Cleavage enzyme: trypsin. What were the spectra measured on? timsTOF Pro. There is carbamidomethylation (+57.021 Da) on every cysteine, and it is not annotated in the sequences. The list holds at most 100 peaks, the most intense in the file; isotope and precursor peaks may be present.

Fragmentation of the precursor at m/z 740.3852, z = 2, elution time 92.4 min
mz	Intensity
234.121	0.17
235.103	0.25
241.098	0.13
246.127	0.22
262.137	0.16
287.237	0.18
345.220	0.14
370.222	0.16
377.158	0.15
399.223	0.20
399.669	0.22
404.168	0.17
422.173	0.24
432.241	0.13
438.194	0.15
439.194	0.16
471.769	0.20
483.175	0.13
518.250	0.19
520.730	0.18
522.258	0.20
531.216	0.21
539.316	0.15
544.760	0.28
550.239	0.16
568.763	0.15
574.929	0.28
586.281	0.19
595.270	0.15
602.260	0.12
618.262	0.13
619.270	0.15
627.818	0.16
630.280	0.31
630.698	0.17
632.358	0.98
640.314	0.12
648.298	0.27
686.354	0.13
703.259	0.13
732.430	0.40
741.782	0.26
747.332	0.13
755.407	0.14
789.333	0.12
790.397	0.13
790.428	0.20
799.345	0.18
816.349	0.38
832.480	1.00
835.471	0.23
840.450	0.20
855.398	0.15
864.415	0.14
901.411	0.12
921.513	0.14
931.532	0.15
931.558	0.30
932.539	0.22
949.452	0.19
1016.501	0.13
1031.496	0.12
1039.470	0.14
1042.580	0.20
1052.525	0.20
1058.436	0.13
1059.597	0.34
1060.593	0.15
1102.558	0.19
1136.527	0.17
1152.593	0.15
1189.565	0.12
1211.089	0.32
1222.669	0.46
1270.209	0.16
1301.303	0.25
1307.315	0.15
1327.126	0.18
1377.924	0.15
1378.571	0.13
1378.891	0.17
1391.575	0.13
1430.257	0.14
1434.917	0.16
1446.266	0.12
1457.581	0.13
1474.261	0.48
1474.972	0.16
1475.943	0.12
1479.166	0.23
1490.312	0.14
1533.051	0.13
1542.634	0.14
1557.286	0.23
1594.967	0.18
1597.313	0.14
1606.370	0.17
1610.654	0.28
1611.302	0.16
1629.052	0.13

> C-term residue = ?
Residue: lysine (K).

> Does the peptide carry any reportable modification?
No, there is none to report.

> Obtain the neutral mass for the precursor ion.
Computed: 1478.756 Da. Method: (m/z − 1.00728) × 2.

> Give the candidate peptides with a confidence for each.
EGAYQVTVSIGLDK
Confidence: very high
Alternative assignments: none found

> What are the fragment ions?
262.137 = y2; 399.223 = int. IGLD; 432.241 = y4; 531.216 = b5-H2O; 630.280 = b6-H2O; 632.358 = y6; 648.298 = b6; 832.480 = y8; 931.558 = y9; 1031.496 = b10-NH3; 1042.580 = y10-NH3; 1059.597 = y10; 1060.593 = y10 M+1; 1222.669 = y11